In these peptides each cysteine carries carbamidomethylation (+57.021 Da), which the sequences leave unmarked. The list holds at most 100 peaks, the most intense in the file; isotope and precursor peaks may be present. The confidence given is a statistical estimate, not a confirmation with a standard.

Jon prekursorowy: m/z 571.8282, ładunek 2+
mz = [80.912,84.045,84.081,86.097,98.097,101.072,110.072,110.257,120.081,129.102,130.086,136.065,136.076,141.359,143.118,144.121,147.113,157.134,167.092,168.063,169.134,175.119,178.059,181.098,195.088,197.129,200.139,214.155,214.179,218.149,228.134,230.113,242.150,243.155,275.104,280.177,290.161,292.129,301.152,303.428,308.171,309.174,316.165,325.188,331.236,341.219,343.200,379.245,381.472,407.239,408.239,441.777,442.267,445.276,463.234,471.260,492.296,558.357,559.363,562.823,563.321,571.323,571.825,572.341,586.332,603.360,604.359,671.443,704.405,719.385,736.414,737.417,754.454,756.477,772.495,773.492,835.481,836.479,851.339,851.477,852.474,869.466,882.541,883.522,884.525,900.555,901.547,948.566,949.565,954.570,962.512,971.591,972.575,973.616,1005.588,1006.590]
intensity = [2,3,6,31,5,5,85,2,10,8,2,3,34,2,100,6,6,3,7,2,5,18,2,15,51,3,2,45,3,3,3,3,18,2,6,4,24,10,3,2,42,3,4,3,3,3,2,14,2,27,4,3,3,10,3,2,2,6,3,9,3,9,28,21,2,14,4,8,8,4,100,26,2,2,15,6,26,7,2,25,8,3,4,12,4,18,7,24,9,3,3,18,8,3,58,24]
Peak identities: y1+ = 175.119; y4+ = 492.296; y6+ = 736.414; y7+ = 835.481; y8+ = 948.566; y9+ = 1005.588; b2+ = 195.088; b3+ = 308.171; b4+ = 407.239; b8+ = 869.466; y6-NH3+ = 719.385; b3-H2O+ = 290.161; a2+ = 167.092; a3+ = 280.177; a4+ = 379.245; prec-H2O++ = 562.823; prec++ = 571.825; int(VP-CO) = 169.134; int(VP) = 197.129; int(PFA) = 316.165; int(PFAF) = 463.234; Imm-L/I = 86.097; Imm-H = 110.072; Imm-F = 120.081; b3+ isotope = 309.174; b4+ isotope = 408.239; prec-H2O++ isotope = 563.321; y6+ isotope = 737.417; y7+ isotope = 836.479; y8+ isotope = 949.565; y9+ isotope = 1006.590
Match: HGLVPFAFVR, 99%
Mods: none
Precursor mass error: +1.9 ppm
Matched intensity: 55%
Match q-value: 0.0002
Taxon: Homo sapiens
Observed mass: 1141.642 Da

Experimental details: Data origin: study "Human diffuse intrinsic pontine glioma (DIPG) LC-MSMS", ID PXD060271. In terms of species, the sample is from Homo sapiens. Sample conditions: material: cells; extract: anti-Flag immunoprecipitation. Digestion protease: trypsin. These are HCD spectra acquired on Q Exactive HF.